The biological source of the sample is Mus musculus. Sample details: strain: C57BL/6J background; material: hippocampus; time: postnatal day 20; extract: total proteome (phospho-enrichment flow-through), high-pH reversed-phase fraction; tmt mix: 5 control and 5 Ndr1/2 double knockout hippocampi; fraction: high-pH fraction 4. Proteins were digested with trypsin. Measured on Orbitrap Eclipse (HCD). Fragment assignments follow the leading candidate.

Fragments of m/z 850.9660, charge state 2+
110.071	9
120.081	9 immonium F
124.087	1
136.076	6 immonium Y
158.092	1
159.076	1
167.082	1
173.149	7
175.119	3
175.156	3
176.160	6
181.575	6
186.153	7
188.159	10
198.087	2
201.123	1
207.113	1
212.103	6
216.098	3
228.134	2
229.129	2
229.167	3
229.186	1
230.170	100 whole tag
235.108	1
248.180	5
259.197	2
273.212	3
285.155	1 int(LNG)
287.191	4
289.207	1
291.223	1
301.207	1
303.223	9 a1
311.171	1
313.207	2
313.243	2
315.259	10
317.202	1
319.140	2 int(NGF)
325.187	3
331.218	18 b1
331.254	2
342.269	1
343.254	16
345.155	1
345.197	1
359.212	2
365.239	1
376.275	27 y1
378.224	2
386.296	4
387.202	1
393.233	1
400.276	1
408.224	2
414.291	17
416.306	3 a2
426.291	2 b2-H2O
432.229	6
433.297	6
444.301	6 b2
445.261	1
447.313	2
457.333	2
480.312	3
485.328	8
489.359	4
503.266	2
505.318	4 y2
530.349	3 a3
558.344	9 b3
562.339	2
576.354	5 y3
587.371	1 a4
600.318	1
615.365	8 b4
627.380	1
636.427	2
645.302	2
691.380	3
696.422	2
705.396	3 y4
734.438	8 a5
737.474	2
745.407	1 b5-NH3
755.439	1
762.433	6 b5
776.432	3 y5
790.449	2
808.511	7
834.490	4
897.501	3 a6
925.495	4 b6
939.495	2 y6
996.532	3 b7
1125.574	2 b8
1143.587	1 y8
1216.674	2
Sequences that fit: {"[+229.1629]-TLNGFYAEAEK[+229.1629]": "99%"}
Modified residues: a TMT 6/10/11-plex tag on the N-terminus and a TMT 6/10/11-plex tag on K11
Precursor error: -0.7 ppm
Explained intensity: 52%
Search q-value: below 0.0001
Protein match: Golgin subfamily A member 7B (GOLGA7B, Q9D428)
Residues: 58-68
Taxon: Mus musculus
Neutral mass: 1699.917 Da
Residues whose order the peaks leave open: none